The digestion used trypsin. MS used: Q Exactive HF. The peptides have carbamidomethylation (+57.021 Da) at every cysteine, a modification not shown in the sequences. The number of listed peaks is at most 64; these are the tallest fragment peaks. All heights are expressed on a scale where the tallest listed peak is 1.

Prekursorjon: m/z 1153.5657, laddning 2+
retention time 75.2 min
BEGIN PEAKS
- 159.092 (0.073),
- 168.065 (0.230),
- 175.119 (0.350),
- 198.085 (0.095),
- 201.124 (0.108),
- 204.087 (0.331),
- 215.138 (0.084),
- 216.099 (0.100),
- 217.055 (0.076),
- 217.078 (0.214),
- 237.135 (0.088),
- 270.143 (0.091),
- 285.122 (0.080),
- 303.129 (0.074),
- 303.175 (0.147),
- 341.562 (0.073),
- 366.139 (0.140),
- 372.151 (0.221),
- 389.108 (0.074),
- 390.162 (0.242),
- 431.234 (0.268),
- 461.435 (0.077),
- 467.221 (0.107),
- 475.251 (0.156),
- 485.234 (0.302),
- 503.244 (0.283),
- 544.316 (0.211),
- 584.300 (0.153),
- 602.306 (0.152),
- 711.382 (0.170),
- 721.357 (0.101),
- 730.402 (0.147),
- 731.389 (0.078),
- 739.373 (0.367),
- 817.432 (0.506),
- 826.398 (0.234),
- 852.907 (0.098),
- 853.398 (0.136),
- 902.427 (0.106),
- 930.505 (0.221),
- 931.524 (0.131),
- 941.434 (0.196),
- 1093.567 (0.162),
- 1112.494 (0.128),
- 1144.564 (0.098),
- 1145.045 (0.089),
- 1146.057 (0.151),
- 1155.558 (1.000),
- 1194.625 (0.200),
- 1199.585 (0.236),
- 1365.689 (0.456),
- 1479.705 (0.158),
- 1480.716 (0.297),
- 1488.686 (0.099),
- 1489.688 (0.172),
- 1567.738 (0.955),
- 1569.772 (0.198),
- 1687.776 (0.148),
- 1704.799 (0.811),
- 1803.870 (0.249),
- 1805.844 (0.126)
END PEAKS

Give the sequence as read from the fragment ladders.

A precursor at m/z 1153.5657 with charge 2+ means a neutral mass of 2305.117 Da.

Stepping through the y ions from the C-terminus, beginning from water plus a proton (19.018):
y1 175.119: +156.101 = R
y2 303.175: +128.056 = Q
y3 431.234: +128.059 = Q
y4 544.316: +113.082 = L/I
y5 730.402: +186.086 = W
y6 817.432: +87.030 = S
y7 930.505: +113.073 = L/I
y8 1093.567: +163.062 = Y
y9 1194.625: +101.058 = T
y11 1365.689: +171.064 = possibly G + N
y12 1480.716: +115.027 = D
y13 1567.738: +87.022 = S
y14 1704.799: +137.061 = H
y15 1803.870: +99.071 = V
Last y -> MH+ (whole peptide): 502.25 = a gap that this step does not resolve

For the b series, read from the N-terminus and start from a proton (1.007):
b 303.129: +302.122 = a gap that this step does not resolve
b 390.162: +87.033 = S
b 503.244: +113.082 = L/I
b 602.306: +99.062 = V
b 739.373: +137.067 = H
b 826.398: +87.025 = S
b 941.434: +115.036 = D
b 1112.494: +171.060 = possibly G + N
b 1489.688: +377.194 = a gap that this step does not resolve

Combined: <gap 302.122>SLVHSD<gap 171.060>TYLSWLQQR. These steps give only the mass of each gap. Leu and Ile weigh the same, so both are written L.

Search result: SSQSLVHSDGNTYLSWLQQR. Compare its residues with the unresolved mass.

302.122 Da is SSQ, whose residues add up to 302.123.
171.060 Da is GN, whose residues add up to 171.064.
Its calculated mass is 2305.109 Da, and the precursor gives 2305.117.

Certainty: 0.99
Peak annotations:
y13	1567.738
y14	1704.799
y6	817.432
y11	1365.689
b7	739.373
y1	175.119
b5-H2O	485.234
y12	1480.716
b5	503.244
y3	431.234
y15	1803.870
b4	390.162
b8	826.398
y7	930.505
b4-H2O	372.151
y4	544.316
y9	1194.625
b9	941.434
b14	1489.688
a7	711.382
y8	1093.567
a5	475.251
b6-H2O	584.300
b6	602.306
y14-NH3	1687.776
y5	730.402
y2	303.175
b11	1112.494
int. SL	201.124
y15++	902.427
b7-H2O	721.357
int. SQ	216.099
y14++	852.907
prec-H2O++	1144.564
int. SQ-H2O	198.085
prec-NH3++	1145.045
int. VH	237.135
b3-H2O	285.122
b3	303.129
imm. W	159.092